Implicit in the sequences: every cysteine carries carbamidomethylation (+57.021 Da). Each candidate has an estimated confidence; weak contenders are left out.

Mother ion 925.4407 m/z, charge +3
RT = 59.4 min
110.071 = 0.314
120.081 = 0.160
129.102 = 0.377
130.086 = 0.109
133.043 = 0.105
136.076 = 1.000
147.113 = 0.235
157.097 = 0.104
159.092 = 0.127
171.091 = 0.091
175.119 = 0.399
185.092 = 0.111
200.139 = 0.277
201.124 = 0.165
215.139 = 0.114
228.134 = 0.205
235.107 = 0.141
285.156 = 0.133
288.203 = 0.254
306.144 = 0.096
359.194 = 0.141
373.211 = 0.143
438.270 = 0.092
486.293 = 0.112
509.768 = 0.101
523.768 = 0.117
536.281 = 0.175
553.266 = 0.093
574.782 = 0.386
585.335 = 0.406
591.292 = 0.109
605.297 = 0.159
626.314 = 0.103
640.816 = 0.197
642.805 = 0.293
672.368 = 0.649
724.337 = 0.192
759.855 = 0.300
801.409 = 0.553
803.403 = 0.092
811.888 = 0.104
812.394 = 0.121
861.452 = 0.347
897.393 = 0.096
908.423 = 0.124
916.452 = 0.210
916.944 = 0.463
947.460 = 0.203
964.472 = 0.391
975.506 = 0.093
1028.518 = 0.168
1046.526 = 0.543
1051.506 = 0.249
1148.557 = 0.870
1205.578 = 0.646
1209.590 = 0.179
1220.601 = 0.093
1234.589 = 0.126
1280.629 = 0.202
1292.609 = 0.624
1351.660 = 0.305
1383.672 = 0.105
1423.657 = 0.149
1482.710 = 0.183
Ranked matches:
- EVGIHPQEGVYAAMSGPSYESPAEIR (very high, 99%)
PTMs: none
Elemental formula: C121H184N32O41S
Calculated monoisotopic mass: 2773.3017 Da
Precursor mass error: -0.5 ppm
Matched intensity: 66%
Measured neutral mass: 2773.300 Da
Residues whose order the peaks leave open: E1-H5, P6-G9, P22-E24
Marked peaks: y1 (175.119), y2 (288.203), y5 (585.335), y6 (672.368), y7 (801.409), y8 (964.472), y9 (1051.506), y10 (1148.557), y10^2+ (574.782), y11 (1205.578), y12 (1292.609), y13 (1423.657), b5 (536.281), b9 (947.460), b10 (1046.526), b10^2+ (523.768), b11 (1209.590), b11^2+ (605.297), b12 (1280.629), b12^2+ (640.816), b13 (1351.660), b14 (1482.710), b10-H2O (1028.518), a2 (201.124), internal VG-CO (129.102), internal VG (157.097), internal PS (185.092), internal YA (235.107), internal YAA (306.144), immonium H (110.071), immonium Y (136.076)

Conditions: Digest: trypsin. Spectra from Orbitrap Exploris 480, fragmentation method HCD.